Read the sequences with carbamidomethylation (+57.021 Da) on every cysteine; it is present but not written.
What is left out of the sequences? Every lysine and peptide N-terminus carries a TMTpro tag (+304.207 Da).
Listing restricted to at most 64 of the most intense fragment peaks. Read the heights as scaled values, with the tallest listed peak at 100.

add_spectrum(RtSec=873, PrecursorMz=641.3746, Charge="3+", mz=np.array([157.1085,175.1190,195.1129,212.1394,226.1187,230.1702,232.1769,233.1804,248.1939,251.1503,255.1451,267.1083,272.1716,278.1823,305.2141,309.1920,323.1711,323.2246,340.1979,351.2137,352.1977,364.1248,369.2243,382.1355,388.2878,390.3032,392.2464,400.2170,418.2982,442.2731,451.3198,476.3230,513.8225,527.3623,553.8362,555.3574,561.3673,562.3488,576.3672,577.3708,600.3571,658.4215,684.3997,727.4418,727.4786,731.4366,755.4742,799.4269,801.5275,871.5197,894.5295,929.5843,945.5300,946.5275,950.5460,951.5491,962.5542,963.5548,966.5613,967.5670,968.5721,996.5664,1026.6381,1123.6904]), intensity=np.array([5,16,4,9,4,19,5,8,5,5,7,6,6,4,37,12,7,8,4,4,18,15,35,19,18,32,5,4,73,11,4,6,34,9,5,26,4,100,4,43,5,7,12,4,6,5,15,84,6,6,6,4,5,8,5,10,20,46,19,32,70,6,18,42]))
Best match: LHEDPPQKPPR (99%)
Formula: C74[13C]14H142N20[15N]4O23 | Calculated monoisotopic mass: 1921.1031 Da | Explained intensity: 61% | Cleavages seen: 10 of 10 | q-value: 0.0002 | Residues the ladder does not order: none
Peak labels: 157.1085 [y1-H2O] | 175.1190 [y1] | 195.1129 [internal PP] | 226.1187 [internal PQ] | 255.1451 [y2-NH3] | 267.1083 [internal HE] | 272.1716 [y2] | 278.1823 [b2 2+] | 305.2141 [intact tag] | 323.1711 [internal PPQ] | 351.2137 [y3-H2O] | 352.1977 [y3-NH3] | 364.1248 [internal HED-H2O] | 369.2243 [y3] | 382.1355 [internal HED] | 390.3032 [a1] | 400.2170 [b4 2+] | 418.2982 [b1] | 513.8225 [y6 2+] | 527.3623 [a2] | 553.8362 [y7-NH3 2+] | 555.3574 [b2] | 561.3673 [internal QK] | 562.3488 [y7 2+] | 658.4215 [internal PQK] | 684.3997 [b3] | 755.4742 [internal PPQK] | 799.4269 [b4] | 801.5275 [y4] | 929.5843 [y5] | 1026.6381 [y6] | 1123.6904 [y7]

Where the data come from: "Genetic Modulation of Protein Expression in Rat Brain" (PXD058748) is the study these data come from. Sample origin: Rattus norvegicus. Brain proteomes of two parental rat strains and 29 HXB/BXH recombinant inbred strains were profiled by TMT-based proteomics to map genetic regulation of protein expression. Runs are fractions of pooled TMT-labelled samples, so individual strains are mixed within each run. Conditions of this sample: material: whole brain. Peptides were produced with trypsin as the protease. Instrument: Orbitrap Fusion, HCD.